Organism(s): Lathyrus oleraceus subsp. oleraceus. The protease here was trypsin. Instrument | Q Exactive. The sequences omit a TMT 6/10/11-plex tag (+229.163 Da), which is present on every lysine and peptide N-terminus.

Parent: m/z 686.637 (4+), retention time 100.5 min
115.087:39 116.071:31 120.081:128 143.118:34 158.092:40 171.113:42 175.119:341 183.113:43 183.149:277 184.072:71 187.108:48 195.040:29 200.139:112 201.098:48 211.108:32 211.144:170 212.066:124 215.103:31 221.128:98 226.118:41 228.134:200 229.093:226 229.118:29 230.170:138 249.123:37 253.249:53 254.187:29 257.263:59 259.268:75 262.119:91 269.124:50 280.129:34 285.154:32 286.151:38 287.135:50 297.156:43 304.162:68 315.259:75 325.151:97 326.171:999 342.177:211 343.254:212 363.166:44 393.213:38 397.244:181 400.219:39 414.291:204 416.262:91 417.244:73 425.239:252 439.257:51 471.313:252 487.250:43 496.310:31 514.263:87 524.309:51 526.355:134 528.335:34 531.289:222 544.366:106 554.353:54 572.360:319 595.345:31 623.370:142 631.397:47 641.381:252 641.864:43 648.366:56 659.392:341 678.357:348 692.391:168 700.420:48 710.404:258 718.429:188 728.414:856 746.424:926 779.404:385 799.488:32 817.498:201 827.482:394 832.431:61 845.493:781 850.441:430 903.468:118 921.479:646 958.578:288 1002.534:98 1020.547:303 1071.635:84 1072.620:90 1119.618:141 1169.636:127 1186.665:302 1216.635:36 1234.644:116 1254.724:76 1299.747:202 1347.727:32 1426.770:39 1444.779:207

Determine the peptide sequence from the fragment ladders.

Precursor record: m/z 686.637 | charge 4+ | neutral mass 2742.519 Da.

The y series is read from the C-terminus and starts from water plus a proton (19.018):
y1 175.119: +156.101 = R
y2 304.162: +129.043 = maybe E
y3 417.244: +113.082 = L/I
y4 531.289: +114.045 = N
y5 678.357: +147.068 = F
y6 779.404: +101.047 = T
y7 850.441: +71.037 = A
y8 921.479: +71.038 = A
y9 1020.547: +99.068 = V
y10 1119.618: +99.071 = V
y11 1234.644: +115.026 = D
y12 1347.727: +113.083 = L/I
y13 1444.779: +97.052 = P
Gap between the last y ion and the whole peptide (MH+): 1298.75 = a gap, left open

b ladder from the N-terminus, baseline proton = 1.007:
b1 343.254: +342.247 = L/I with the terminal +229.16
b2 414.291: +71.037 = A
b3 471.313: +57.022 = G
b4 572.360: +101.047 = T
b5 659.392: +87.032 = S
b6 746.424: +87.032 = S
b7 845.493: +99.069 = V
b8 958.578: +113.085 = L/I
b9 1072.620: +114.042 = N
b10 1186.665: +114.045 = N
b11 1299.747: +113.082 = L/I

These steps get as far as LAGTSSVLNNLPLDVVAATFNL(129.043 Da)R, leaving the gaps open. Mass does not tell L from I, so L stands for either.

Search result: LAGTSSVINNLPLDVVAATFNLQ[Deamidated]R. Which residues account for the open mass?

129.043 = Q[Deamidated] (calculated 129.043)
Calculated mass 2742.512 Da; observed 2742.519 Da.

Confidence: very high, 99%
Peak annotations:
mz,ion
326.171,PLD internal
746.424,b6
728.414,b6-H2O
845.493,b7
921.479,y8
850.441,y7
827.482,b7-H2O
779.404,y6
678.357,y5
659.392,b5
175.119,y1
572.360,b4
1020.547,y9
1186.665,b10
958.578,b8
183.149,LP-CO internal
425.239,PLDV internal
471.313,b3
641.381,b5-H2O
229.093,NN internal
531.289,y4
343.254,b1
342.177,INN internal
1444.779,y13
414.291,b2
1299.747,b11
817.498,a7
228.134,IN internal
718.429,a6
211.144,LP internal
1119.618,y10
230.170,intact tag
120.081,imm. F
1169.636,b10-NH3
903.468,y8-H2O
1234.644,y11
200.139,IN-CO internal
544.366,a4
221.128,TF-CO internal
1002.534,y9-H2O
262.119,FN internal
1072.620,b9
514.263,y4-NH3
315.259,a1
417.244,y3
304.162,y2
832.431,y7-H2O
554.353,b4-H2O
439.257,LPLD internal
524.309,PLDVV internal
287.135,y2-NH3
201.098,NN-CO internal
187.108,SV internal
631.397,a5
363.166,TFN internal
171.113,VA internal
158.092,y1-NH3
400.219,y3-NH3
1426.770,y13-H2O
286.151,y2-H2O
249.123,TF internal
1216.635,y11-H2O
143.118,VA-CO internal
1347.727,y12
595.345,PLDVVA internal
215.103,DV internal
229.118,LD internal